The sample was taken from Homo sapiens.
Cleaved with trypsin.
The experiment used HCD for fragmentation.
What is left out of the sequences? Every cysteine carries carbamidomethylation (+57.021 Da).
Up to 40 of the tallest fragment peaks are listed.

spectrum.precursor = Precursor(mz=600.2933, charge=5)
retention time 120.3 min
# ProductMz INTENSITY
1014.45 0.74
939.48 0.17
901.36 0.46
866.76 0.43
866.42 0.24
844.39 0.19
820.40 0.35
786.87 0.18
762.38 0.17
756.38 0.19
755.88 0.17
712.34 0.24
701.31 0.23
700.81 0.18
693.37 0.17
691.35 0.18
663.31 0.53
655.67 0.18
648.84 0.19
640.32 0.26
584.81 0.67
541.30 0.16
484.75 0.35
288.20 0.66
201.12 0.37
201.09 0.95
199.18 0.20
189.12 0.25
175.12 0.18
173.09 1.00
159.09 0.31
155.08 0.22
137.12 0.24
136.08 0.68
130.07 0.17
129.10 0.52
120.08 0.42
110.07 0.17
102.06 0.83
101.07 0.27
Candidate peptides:
#1 AEAESM[Oxidation]YQIKYEELQSLAGKHGDDLR (confidence 0.90)
PTMs: oxidation on M6; Monoisotopic mass: 2996.4186 Da; Order taken from the database: A1-E2, A3-E4, S5-L14, A18-K20, H21-D24
Marked peaks: 175.12 y1+, 288.20 y2+, 712.34 y6+, 484.75 y9++, 541.30 y10++, 584.81 y11++, 648.84 y12++, 866.42 y22+++, 201.09 b2+, 640.32 y12-NH3++, 173.09 a2+, 201.12 internal SL, 101.07 Imm-Q, 102.06 Imm-E, 110.07 Imm-H, 136.08 Imm-Y, 866.76 y22+++ 13C